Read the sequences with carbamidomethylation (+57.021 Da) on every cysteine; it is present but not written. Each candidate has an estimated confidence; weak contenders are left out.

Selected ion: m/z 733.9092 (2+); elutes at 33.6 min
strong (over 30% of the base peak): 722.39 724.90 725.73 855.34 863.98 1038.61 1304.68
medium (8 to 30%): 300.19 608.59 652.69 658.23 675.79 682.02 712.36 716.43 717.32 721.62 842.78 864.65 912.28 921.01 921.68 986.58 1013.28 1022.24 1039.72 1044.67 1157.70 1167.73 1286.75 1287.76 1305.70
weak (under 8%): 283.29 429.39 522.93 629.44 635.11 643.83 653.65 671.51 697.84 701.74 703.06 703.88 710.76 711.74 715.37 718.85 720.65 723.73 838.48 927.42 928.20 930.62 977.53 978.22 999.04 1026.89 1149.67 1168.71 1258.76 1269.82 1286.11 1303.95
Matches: {"R(+6.02)HESLTSLNLER(+6.02)": 0.99}
Mods: a heavy SILAC label on R1 and a heavy SILAC label on R12
Precursor mass error: -0.1 ppm
Backbone bonds with an ion: 8 of 11
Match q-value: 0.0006
Protein match: Protein FAM162A (Fam162a, Q9D6U8)
Observed mass: 1465.804 Da
Assignments: 724.90 = prec-H2O(2+), 1038.61 = y9, 1304.68 = y11, 1286.75 = b11, 712.36 = b6-H2O, 1167.73 = y10, 1287.76 = b11+i, 1305.70 = y11+i, 1039.72 = y9+i, 1157.70 = b10, 1044.67 = b9, 300.19 = b2, 283.29 = b2-NH3, 930.62 = b8, 429.39 = b3, 1168.71 = y10+i, 629.44 = b5, 1269.82 = b11-NH3, 838.48 = y7, 1258.76 = a11, 1149.67 = y10-H2O

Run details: The sample was taken from Mus musculus. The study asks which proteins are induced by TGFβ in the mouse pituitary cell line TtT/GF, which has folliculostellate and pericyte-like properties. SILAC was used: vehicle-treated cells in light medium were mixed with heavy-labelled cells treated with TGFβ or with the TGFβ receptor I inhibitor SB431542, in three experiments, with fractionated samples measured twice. Sample details: strain: TtT/GF; material: cultured cells; silac mix: vehicle (light) and SB431542 TGFβ receptor I inhibitor (heavy); fraction: fraction 23. Digestion protease: trypsin. Data were collected on LTQ Orbitrap. Fragment masses are of low resolution, good to about 0.5 m/z.